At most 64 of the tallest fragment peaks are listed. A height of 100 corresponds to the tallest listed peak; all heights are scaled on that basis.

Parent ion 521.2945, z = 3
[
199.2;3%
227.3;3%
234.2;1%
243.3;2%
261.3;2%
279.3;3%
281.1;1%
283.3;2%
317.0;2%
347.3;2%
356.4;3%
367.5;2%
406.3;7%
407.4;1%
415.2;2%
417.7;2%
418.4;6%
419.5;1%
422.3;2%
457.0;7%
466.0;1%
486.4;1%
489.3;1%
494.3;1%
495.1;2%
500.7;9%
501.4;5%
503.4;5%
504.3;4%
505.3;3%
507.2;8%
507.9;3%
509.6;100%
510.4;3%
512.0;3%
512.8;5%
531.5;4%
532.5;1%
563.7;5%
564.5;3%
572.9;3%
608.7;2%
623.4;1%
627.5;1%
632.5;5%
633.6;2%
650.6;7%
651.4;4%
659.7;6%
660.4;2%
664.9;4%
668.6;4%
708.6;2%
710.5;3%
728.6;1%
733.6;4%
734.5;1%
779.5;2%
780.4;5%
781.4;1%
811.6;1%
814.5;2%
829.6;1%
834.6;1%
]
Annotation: 418.4 y4, 632.5 y6, 668.6 y13^2, 733.6 y7, 531.5 y5, 227.3 b2, 572.9 b11^2, 710.5 b7-H2O, 633.6 y6 13C, 367.5 y7^2, 347.3 y3, 734.5 y7 13C, 532.5 y5 13C, 419.5 y4 13C
Interpretation: ILGVDETTTTIALSK (90%)
Modifications: none
Error: +0.4 ppm
Matched intensity: 15%
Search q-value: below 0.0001
Order not shown by the fragments: G3-T8, L13-K15

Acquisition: The study's record names Bathymodiolus thermophilus and Bathymodiolus azoricus. The sample: material: gill tissue. Digestion: trypsin. MS2 resolution: low (0.5 m/z tolerance).